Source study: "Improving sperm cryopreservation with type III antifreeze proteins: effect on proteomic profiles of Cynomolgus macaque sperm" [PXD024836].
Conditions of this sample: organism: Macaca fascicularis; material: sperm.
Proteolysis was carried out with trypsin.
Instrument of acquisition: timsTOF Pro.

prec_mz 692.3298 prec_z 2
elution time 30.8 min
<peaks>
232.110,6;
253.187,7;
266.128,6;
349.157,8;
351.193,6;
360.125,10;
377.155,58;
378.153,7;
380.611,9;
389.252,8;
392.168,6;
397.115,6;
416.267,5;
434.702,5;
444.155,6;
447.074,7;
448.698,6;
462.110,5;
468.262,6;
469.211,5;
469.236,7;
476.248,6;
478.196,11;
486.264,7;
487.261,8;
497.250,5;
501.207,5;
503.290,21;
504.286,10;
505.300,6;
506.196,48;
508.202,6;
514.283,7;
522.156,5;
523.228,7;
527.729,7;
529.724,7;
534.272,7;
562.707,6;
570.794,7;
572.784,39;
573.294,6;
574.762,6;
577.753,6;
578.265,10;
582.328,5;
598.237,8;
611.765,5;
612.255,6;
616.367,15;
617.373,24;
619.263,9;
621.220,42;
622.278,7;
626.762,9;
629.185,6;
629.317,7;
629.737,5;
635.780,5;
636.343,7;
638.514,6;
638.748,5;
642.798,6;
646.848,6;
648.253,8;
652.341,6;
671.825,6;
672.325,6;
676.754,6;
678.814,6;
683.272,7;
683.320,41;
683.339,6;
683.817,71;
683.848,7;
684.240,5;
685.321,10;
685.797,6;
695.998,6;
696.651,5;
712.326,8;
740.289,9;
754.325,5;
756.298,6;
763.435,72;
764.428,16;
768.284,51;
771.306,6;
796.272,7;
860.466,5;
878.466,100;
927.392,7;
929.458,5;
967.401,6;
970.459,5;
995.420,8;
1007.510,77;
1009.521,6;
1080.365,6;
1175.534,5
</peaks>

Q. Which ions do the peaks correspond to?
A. 389.252 y3+ | 503.290 y4+ | 616.367 y5+ | 763.435 y6+ | 878.466 y7+ | 1007.510 y8+ | 572.784 y9++ | 377.155 b3+ | 506.196 b4+ | 621.220 b5+ | 768.284 b6+ | 995.420 b8+ | 486.264 y4-NH3+ | 860.466 y7-H2O+ | 360.125 b3-NH3+ | 349.157 a3+ | 740.289 a6+ | 683.339 precursor-H2O++ | 683.817 precursor-NH3++ | 476.248 int FINT

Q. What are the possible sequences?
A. (-17.03)-QQHEDFINTIR [99%]

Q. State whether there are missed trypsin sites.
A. Zero missed sites.